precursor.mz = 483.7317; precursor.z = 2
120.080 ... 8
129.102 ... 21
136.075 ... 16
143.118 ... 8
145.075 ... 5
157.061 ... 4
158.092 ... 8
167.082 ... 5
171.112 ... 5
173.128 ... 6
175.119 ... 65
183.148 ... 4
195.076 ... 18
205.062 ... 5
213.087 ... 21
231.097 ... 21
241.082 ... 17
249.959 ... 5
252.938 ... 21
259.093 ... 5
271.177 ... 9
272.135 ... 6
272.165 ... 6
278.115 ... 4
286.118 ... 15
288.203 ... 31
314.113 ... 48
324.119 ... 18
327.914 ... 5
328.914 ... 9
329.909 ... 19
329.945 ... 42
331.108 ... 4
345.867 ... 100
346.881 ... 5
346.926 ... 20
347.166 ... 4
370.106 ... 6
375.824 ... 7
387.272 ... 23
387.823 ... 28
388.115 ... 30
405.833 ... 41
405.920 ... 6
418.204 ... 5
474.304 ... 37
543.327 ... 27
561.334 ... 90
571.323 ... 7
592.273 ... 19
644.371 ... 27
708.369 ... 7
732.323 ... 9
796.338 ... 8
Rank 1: EEM[Oxidation]SSVLR
Posterior probability: 99%
Modifications: oxidation on M3 | Molecular formula: C38H67N11O16S | Calculated monoisotopic mass: 965.4488 Da | Matched intensity: 41% | Residues the ladder does not order: none
Peak labels: 158.092 [y1-NH3], 175.119 [y1], 231.097 [a2], 241.082 [b2-H2O], 259.093 [b2], 271.177 [y2-NH3], 272.165 [y5-H2O++], 288.203 [y2], 387.272 [y3], 388.115 [b3-H2O], 474.304 [y4], 543.327 [y5-H2O], 561.334 [y5], 644.371 [y6-CH4SO], 708.369 [y6]

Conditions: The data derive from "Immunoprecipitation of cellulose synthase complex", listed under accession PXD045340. Source organism: Arabidopsis thaliana. The sample: material: seedlings; genotype: expressing LTi6b-GFP; treatment: control bait LTi6b-GFP; time: 10 days old; extract: GFP-Trap immunoprecipitation, on-bead trypsin digest. Protease used: trypsin. The instrument in this experiment was Q Exactive; ions were fragmented by HCD.